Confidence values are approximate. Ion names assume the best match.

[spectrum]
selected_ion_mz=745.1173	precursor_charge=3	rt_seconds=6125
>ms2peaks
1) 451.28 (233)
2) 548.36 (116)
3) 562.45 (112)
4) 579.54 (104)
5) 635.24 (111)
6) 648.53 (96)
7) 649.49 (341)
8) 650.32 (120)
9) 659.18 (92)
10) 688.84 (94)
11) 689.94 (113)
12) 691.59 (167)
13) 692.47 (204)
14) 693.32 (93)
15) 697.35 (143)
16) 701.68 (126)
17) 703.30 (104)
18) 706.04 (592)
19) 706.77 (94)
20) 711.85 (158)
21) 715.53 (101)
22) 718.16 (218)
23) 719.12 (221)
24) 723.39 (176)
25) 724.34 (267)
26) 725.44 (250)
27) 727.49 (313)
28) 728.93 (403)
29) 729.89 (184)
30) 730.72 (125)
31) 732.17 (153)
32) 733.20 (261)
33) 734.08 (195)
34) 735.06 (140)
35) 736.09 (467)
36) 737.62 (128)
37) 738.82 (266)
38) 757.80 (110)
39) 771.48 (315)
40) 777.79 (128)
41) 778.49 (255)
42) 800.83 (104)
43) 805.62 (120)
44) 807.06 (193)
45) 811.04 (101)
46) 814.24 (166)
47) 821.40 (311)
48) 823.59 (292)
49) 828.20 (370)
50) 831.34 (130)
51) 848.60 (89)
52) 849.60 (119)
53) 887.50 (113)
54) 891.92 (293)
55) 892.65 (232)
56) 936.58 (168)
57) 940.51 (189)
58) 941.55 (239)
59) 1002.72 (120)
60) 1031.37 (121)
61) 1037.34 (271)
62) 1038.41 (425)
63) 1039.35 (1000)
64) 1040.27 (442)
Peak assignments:
- y1+, 451.28
- y2+, 579.54
- y3+, 692.47
- y4+, 823.59
- y5+, 936.58
- b1+, 737.62
- b5++, 649.49
- b6++, 706.04
- b7++, 771.48
- b8++, 828.20
- y3+ isotope, 693.32
Assignment: [TMTpro]-K[TMTpro]YPYHLMLQK[TMTpro] [0.99]
Elemental formula: C87[13C]21H172N18[15N]6O23S | Error: +1.2 ppm | Cleavages seen: 6 of 9 | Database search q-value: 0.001 | From protein: E3 ubiquitin-protein ligase HUWE1 (HUWE1, Q7Z6Z7) | Protein positions: 1147-1156 | Neutral mass: 2232.330 Da | Order taken from the database: Y2-H5

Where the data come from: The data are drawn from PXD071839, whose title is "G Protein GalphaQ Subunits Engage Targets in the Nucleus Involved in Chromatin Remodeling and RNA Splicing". Sample organism: Homo sapiens. Sample conditions: strain: HEK293A; material: cells; extract: streptavidin pulldown of biotinylated proteins; multiplexed conditions: Galphaq(Q209L)-TurboID, Galphaq(wild type)-TurboID, TurboID-CaaX control. The enzyme used for digestion was trypsin. Spectra from Orbitrap Fusion, fragmentation method CID. Fragments were measured at unit resolution, so match them within 0.5 m/z.